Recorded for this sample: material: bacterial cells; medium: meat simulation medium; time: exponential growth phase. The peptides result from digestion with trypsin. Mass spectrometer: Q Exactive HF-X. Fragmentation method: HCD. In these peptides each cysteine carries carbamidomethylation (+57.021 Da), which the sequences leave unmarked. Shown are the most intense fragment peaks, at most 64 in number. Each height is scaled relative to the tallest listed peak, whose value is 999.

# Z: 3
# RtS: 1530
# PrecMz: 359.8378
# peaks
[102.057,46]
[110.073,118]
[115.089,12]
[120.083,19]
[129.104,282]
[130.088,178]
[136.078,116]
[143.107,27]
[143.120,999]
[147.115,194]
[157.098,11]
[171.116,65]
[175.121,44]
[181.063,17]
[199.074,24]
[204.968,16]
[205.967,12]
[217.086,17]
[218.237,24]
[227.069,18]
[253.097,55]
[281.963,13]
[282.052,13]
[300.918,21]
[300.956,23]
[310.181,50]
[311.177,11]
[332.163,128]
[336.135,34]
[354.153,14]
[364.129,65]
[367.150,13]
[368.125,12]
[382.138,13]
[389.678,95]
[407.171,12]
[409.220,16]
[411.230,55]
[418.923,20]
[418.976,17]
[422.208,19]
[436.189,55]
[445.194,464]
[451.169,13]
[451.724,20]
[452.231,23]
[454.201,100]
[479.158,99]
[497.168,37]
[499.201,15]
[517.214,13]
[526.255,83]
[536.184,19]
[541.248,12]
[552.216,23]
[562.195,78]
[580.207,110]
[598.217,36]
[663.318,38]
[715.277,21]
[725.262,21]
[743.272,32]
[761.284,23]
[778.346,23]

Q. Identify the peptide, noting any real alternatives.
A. GIEDHDTYK
Probability: 99%

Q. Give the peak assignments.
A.
y1 147.115
y2 310.181
y3 411.230
y4 526.255
y5 663.318
y5++ 332.163
y6 778.346
y6++ 389.678
y7++ 454.201
b2 171.116
y1-H2O 129.104
y1-NH3 130.088
y7-H2O++ 445.194
a2 143.120
internal DT-H2O 199.074
internal DT 217.086
internal DH 253.097
internal EDH-H2O 364.129
internal DHD 368.125
internal EDH 382.138
internal EDHD 497.168
internal HDTY 517.214
imm(E) 102.057
imm(H) 110.073
imm(Y) 136.078